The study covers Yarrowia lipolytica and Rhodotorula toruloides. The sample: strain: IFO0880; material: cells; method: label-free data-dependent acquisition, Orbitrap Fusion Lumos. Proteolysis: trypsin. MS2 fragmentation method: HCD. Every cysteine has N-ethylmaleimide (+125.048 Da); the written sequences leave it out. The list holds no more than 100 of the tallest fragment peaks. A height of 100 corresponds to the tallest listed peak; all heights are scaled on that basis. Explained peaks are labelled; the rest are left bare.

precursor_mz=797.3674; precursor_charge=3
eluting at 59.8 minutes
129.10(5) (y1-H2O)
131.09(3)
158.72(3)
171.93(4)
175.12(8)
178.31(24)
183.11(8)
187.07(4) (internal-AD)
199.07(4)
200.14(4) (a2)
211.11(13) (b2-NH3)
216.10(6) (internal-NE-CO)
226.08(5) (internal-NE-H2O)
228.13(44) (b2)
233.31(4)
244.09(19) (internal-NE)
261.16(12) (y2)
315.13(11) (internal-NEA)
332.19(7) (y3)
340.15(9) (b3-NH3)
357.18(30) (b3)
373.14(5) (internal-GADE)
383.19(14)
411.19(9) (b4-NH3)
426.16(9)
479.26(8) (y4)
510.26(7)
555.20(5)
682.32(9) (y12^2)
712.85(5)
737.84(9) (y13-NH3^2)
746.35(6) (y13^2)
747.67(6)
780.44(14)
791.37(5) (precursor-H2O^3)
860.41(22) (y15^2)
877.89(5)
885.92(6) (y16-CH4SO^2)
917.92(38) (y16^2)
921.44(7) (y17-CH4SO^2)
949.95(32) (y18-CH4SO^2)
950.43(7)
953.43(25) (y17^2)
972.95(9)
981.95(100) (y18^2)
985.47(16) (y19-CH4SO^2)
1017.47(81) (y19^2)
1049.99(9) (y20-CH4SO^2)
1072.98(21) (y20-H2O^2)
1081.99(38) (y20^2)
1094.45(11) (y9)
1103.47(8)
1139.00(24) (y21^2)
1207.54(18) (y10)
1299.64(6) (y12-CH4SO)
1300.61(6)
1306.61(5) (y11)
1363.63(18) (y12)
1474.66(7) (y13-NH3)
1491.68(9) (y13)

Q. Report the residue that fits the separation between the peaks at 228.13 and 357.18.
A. The gap comes to 129.05. The residue that fits is glutamate (E), residue mass 129.04.

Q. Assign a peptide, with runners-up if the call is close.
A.
  INEAGADEVQGVLDHM(+15.99)TDFANK (almost certain, 99%)